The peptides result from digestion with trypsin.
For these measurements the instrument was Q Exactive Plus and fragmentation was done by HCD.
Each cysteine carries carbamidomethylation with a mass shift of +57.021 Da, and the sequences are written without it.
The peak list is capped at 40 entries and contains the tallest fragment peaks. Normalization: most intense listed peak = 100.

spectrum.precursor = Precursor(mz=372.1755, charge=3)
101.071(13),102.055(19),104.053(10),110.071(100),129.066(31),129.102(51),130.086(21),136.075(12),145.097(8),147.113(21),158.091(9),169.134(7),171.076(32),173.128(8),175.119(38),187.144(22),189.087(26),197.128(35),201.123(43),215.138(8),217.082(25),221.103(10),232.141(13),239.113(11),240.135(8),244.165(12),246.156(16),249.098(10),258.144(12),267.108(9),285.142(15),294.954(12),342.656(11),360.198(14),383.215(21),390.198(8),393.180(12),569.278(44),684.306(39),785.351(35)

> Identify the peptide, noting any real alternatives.
- TDLTN[Deamidated]GEHAR [99%]

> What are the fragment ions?
imm(E) 102.06, imm(H) 110.07, y1-NH3 158.09, y1 175.12, int. LT-CO 187.14, a2 189.09, int. LT-H2O 197.13, int. LT 215.14, b2 217.08, int. EH-CO 239.11, y2 246.16, int. EH-H2O 249.10, int. EH 267.11, y5++ 285.14, y6++ 342.66, y3 383.22, y7++ 393.18, y5 569.28, y6 684.31, y7 785.35

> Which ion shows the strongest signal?
You are looking at imm(H) at m/z 110.071, which corresponds to the immonium ion of histidine.